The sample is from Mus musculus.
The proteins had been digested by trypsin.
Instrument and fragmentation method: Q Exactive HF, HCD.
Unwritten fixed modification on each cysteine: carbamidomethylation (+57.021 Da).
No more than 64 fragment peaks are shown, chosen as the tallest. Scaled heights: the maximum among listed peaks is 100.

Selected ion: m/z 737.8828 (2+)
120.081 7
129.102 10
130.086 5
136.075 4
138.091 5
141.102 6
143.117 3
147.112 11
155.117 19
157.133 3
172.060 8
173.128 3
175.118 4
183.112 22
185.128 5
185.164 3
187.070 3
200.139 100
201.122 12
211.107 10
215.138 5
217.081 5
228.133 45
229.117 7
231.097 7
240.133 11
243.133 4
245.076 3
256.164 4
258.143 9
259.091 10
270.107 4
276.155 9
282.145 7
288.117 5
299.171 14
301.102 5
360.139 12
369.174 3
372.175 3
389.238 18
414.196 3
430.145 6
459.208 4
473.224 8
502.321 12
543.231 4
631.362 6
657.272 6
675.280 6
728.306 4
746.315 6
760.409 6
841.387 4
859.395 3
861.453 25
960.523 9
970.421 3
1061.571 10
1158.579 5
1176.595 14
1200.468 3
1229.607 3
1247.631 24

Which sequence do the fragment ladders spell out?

The neutral mass is 1473.751 Da for the 2+ precursor at m/z 737.8828.

y series from the C-terminal end, starting value H2O + H+ (19.018):
y1 147.112: +128.094 = K
y2 276.155: +129.043 = E
y3 389.238: +113.083 = L/I
y4 502.321: +113.083 = L/I
y5 631.362: +129.041 = E
y6 760.409: +129.047 = E
y7 861.453: +101.044 = T
y8 960.523: +99.070 = V
y9 1061.571: +101.048 = T
y10 1176.595: +115.024 = perhaps D
y11 1247.631: +71.036 = A
From: last y ion; to: whole peptide (MH+); difference: 227.13 = a gap, perhaps A + R, or L/I + N, or Q + V

Beginning at a proton (1.007), read the b ions from the N-terminus:
b2 228.133: +227.126 = a gap, perhaps A + R, or L/I + N, or Q + V
b3 299.171: +71.038 = A
b4 414.196: +115.025 = perhaps D

Partial sequence: <227.126>A<115.025>TVTEELLEK. L is written for L/I.

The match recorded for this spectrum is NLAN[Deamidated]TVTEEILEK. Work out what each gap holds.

NL accounts for the 227.126 gap (calc. 227.127).
N[Deamidated] accounts for the 115.025 gap (calc. 115.027).
The peptide's calculated mass is 1473.756 Da.

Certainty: 0.99
Annotated peaks: 200.139 is a2; 228.133 is b2; 861.453 is y7; 1247.631 is y11; 183.112 is internal TV-H2O; 389.238 is y3; 1176.595 is y10; 299.171 is b3; 201.122 is internal TV; 502.321 is y4; 360.139 is internal TEE; 147.112 is y1; 211.107 is b2-NH3; 259.091 is internal EE; 129.102 is y1-H2O; 1061.571 is y9; 258.143 is y2-H2O; 276.155 is y2; 960.523 is y8; 473.224 is internal TEEI; 282.145 is b3-NH3; 231.097 is internal TE; 760.409 is y6; 631.362 is y5; 288.117 is internal AN[Deamidated]T; 185.128 is internal LA; 1158.579 is y10-H2O; 130.086 is y1-NH3; 217.081 is internal N[Deamidated]T; 215.138 is internal EI-CO; 243.133 is internal EI; 459.208 is internal VTEE; 270.107 is internal AN[Deamidated]T-H2O; 187.070 is internal AN[Deamidated]; 414.196 is b4; 372.175 is internal EEI; 173.128 is internal TV-CO; 157.133 is internal LA-CO